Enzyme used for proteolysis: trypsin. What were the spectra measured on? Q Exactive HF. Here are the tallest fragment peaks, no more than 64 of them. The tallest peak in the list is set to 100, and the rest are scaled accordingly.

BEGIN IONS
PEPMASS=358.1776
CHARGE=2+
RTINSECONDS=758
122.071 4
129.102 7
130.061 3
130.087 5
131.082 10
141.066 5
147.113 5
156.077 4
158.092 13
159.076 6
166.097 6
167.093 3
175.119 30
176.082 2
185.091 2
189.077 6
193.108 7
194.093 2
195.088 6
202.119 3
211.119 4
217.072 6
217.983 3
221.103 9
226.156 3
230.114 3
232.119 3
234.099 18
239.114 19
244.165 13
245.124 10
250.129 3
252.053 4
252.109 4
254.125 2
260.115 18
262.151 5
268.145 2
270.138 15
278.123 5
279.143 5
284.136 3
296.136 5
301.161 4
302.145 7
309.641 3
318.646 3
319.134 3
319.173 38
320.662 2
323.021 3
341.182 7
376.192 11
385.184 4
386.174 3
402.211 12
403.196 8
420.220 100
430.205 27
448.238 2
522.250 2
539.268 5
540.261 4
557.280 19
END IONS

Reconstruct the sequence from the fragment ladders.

The 2+ precursor ion, m/z 358.1776, has neutral mass 714.341 Da.

From a start of water plus a proton (19.018), the y ions read from the C-terminal end:
y1 175.119: +156.101 = R
y2 262.151: +87.032 = S
y3 319.173: +57.022 = G
y4 420.220: +101.047 = T
y5 557.280: +137.060 = H
Taking the last y ion from MH+ leaves 158.07 = possibly A + S, or G + T

b ladder, starting at 1.007 for a proton, read from the N-terminus:
b2 159.076: +158.069 = possibly A + S, or G + T
b3 296.136: +137.060 = H

So far the sequence reads <gap 158.069>HTGSR, with masses in place of the unread parts.

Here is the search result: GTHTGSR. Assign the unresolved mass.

Gap 158.069 -> GT (158.069)
Peptide mass: 714.341 Da (calculated).

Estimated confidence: very strong
What each peak is: a2+ (131.082), b2-H2O+ (141.066), y1-NH3+ (158.092), b2+ (159.076), y1+ (175.119), internal TH-CO (211.119), internal TH-H2O (221.103), internal TH (239.114), y2-NH3+ (245.124), y2+ (262.151), y5-H2O++ (270.138), b3-H2O+ (278.123), y5++ (279.143), b3+ (296.136), y3-H2O+ (301.161), y3-NH3+ (302.145), y3+ (319.173), y6-H2O++ (320.662), y4-H2O+ (402.211), y4-NH3+ (403.196), y4+ (420.220), y5-H2O+ (539.268), y5+ (557.280)